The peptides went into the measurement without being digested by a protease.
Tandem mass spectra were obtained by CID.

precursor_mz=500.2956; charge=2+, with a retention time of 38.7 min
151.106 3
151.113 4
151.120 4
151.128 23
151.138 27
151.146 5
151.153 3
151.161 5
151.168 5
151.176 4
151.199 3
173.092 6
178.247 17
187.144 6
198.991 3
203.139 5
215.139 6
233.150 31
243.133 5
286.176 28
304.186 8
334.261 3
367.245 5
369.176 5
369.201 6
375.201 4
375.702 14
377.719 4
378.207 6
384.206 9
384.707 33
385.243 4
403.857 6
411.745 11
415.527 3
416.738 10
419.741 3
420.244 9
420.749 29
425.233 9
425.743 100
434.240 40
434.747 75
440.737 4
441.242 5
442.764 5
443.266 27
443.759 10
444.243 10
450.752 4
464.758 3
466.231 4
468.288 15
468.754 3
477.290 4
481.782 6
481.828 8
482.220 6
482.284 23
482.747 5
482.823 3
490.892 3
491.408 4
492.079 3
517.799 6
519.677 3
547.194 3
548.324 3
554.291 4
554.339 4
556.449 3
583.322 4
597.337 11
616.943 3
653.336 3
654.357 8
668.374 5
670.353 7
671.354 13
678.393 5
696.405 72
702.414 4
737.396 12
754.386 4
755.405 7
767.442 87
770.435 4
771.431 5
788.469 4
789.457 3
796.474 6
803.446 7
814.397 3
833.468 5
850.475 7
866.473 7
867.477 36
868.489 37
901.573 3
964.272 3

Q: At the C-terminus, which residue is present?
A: L/I (leucine or isoleucine).

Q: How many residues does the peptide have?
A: 9 residues in total.

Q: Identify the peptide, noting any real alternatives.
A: LPRETVATL [confident]

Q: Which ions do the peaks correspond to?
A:
- internal-AT, 173.09
- y(2)-H2O, 215.14
- y(2), 233.15
- y(3)-H2O, 286.18
- y(3), 304.19
- b(3), 367.25
- y(4)-H2O, 385.24
- b(8)-H2O^2+, 425.74
- b(8)^2+, 434.75
- y(8)^2+, 443.76
- internal-PRETV, 583.32
- b(5), 597.34
- internal-PRETVA, 654.36
- b(6)-H2O, 678.39
- b(6), 696.41
- b(7), 767.44
- y(7)-H2O, 771.43
- b(8)-H2O, 850.48
- b(8), 868.49

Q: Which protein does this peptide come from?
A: KRAB-A domain-containing protein 2 (KRBA2, Q6ZNG9), residues 425 to 433.

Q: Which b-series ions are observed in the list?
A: b3, b5, b6, b7 and b8.